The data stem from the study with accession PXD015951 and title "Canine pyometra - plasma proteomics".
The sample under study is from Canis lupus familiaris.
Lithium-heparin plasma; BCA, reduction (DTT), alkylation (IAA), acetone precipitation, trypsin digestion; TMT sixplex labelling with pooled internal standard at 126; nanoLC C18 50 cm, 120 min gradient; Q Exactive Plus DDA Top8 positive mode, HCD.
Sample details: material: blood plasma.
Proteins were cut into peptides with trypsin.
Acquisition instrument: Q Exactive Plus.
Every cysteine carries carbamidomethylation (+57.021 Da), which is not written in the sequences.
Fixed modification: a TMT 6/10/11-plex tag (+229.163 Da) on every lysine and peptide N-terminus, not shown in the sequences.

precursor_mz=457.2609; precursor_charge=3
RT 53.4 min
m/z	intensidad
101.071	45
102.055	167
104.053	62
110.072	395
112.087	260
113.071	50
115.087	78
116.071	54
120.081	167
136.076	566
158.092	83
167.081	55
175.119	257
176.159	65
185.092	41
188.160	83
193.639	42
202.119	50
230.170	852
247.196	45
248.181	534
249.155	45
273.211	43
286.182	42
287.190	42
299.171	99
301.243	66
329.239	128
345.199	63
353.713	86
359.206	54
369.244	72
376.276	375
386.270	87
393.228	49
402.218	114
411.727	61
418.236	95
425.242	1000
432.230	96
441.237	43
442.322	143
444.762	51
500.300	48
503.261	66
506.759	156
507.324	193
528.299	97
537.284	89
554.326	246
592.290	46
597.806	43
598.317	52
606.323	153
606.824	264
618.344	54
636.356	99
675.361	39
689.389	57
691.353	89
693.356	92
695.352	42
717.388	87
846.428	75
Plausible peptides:
1. RQGYEMK 98%
PTMs: only the fixed ones; Chemical formula: C54[13C]8H102N14[15N]2O16S; Monoisotopic mass: 1368.7590 Da; Explained intensity: 38%; Bonds covered: 5 of 6; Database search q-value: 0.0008; Protein match: Alpha-2-macroglobulin (A2M, A0A8C0PDB0); Position in protein: 313-319; Measured neutral mass: 1368.761 Da; Order taken from the database: Q2-G3
Fragment assignments: 230.170 is cleaved tag, 136.076 is immonium Y, 376.276 is y1, 112.087 is immonium R-NH3, 554.326 is b3-NH3, 507.324 is y2, 102.055 is immonium E, 636.356 is y3, 432.230 is b5^2, 717.388 is b4-NH3, 386.270 is b1, 846.428 is b5-NH3, 104.053 is immonium M, 618.344 is y3-H2O, 101.071 is immonium Q, 249.155 is b2-NH3^2, 193.639 is b1^2, 286.182 is b3^2